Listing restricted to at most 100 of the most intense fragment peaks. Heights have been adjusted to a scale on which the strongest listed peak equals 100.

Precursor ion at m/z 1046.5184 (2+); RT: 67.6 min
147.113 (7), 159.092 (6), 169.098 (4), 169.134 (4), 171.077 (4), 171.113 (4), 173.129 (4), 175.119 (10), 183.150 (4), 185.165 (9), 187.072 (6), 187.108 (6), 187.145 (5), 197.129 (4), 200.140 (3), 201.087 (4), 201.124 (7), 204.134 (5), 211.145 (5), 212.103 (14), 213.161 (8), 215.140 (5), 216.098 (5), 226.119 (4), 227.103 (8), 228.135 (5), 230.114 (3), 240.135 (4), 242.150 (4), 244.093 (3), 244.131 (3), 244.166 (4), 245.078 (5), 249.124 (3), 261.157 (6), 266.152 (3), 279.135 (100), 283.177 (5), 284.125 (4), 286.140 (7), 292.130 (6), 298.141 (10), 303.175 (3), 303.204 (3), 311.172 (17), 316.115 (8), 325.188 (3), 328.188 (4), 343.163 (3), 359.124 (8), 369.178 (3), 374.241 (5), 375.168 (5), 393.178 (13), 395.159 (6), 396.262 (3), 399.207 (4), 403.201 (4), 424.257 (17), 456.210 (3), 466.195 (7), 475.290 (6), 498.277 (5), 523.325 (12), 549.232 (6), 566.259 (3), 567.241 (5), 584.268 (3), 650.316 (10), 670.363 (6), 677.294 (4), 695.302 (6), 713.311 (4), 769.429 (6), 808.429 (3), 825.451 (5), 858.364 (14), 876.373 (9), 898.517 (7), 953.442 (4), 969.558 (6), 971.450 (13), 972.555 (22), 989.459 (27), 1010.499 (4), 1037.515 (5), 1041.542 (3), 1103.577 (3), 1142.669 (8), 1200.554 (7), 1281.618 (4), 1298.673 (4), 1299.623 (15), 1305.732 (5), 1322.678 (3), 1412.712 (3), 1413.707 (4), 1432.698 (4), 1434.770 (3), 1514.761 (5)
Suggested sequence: EGPEATQYLPNVIVSTNPY - 0.99
Modifications: none
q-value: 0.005
Precursor neutral mass: 2091.022 Da
Cleavage: one end was not made by the enzyme
Order taken from the database: E1-G2, E4-Q7, P10-N11, V14-T16, P18-Y19
Annotated peaks: 279.135 y2, 989.459 b9, 424.257 internal-LPNV, 311.172 internal-PNV, 1299.623 b12, 858.364 b8-18, 971.450 b9-18, 393.178 y3, 523.325 internal-PNVIV, 298.141 internal-PEA, 876.373 b8, 466.195 b5-18, 1200.554 b11, 395.159 b4-18, 695.302 b7-18, 187.072 b2, 567.241 b6-18, 1037.515 prec-18^2, 375.168 y3-18, 284.125 b3, 713.311 b7, 1413.707 b13 M+1, 1281.618 b12-18, 1412.712 b13, 325.188 internal-LPN, 1103.577 y10

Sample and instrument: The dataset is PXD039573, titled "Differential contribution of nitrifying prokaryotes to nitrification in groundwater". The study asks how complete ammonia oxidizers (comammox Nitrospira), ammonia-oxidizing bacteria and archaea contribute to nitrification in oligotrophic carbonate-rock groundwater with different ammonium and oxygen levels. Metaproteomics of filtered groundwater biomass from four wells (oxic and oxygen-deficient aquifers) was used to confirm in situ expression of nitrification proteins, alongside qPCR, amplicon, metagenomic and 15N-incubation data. Recorded for this sample: material: groundwater filter biomass (0.2 µm); setting: karstic carbonate rock aquifer groundwater; extract: phenol-chloroform protein extract, in-gel tryptic digest. Proteins were digested with trypsin. MS instrument: Q Exactive HF | fragmentation: HCD.